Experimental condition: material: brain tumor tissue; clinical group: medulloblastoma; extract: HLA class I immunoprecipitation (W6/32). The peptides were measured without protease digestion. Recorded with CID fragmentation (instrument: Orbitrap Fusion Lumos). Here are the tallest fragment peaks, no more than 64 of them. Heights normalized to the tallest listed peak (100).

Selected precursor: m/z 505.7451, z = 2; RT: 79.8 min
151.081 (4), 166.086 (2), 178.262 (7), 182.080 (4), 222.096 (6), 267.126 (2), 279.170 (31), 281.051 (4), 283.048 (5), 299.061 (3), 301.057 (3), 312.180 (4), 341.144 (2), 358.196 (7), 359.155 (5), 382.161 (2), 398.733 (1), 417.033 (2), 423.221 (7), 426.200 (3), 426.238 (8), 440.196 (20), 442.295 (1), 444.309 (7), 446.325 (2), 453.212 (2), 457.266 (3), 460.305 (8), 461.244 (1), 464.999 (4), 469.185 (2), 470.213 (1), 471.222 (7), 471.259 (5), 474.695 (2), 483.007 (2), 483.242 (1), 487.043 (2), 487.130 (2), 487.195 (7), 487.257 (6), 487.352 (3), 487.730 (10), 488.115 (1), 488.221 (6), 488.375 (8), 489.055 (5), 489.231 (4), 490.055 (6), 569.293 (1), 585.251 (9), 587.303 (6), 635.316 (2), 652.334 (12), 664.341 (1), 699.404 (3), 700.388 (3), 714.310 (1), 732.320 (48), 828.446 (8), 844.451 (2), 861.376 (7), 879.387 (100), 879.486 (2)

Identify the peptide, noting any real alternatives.
SPSSPEFFL (very strong, 99%)

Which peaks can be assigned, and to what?
y2+ = 279.17; y3+ = 426.24; y5+ = 652.33; b4+ = 359.16; b6+ = 585.25; b7+ = 732.32; b8+ = 879.39; b4-H2O+ = 341.14; b7-H2O+ = 714.31; b8-H2O+ = 861.38

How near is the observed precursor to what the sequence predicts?
With a calculated m/z of 505.7451, the error comes to 0.0 ppm.

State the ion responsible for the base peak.
m/z 879.387 is labelled b8+, which refers to the first 8 residues (SPSSPEFF), charge 1+.